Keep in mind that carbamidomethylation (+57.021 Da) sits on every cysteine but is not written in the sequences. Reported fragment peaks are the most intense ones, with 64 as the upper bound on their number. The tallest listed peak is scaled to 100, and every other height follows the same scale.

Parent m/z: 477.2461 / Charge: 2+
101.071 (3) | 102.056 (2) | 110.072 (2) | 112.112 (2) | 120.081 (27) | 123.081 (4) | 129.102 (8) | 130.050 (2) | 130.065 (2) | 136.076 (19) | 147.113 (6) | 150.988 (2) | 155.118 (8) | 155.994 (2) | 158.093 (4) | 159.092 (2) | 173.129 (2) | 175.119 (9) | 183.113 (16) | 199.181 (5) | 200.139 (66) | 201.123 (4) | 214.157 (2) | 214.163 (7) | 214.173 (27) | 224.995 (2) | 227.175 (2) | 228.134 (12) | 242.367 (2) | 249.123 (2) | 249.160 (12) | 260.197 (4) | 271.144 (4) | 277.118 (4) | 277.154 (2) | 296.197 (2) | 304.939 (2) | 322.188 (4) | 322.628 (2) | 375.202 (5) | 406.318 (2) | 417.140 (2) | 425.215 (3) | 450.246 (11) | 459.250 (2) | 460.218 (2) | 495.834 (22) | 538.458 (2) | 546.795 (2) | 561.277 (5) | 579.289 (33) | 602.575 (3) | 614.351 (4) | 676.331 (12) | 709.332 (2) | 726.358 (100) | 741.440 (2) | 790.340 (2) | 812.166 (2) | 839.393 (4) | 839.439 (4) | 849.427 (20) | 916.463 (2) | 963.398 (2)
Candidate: NLFEQFR
Match probability: 0.99
Modifications: none; Calculated monoisotopic mass: 952.4767 Da; Mass error: +1.0 ppm; Share of listed intensity explained: 55%; Cleavages seen: 6 of 6; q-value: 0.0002; Measured neutral mass: 952.478 Da; Residues whose order the peaks leave open: none
Identified fragments:
m/z 175.119: y(1)
m/z 322.188: y(2)
m/z 450.246: y(3)
m/z 579.289: y(4)
m/z 726.358: y(5)
m/z 839.439: y(6)
m/z 228.134: b(2)
m/z 375.202: b(3)
m/z 158.093: y(1)-NH3
m/z 561.277: y(4)-H2O
m/z 709.332: y(5)-NH3
m/z 200.139: a(2)
m/z 249.123: int. FE-CO
m/z 277.118: int. FE
m/z 101.071: immonium Q
m/z 102.056: immonium E
m/z 120.081: immonium F

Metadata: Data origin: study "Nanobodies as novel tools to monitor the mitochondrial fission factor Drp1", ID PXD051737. Derived from Homo sapiens. Sample details: strain: HEK293; material: cell lysate pull-down (bound fraction); extract: nanotrap immunoprecipitation. Proteins were subjected to digestion with trypsin. These spectra were measured on Q Exactive HF. Peaks come from MaxQuant's processed lists, in which most multiply charged fragments are given as 1+.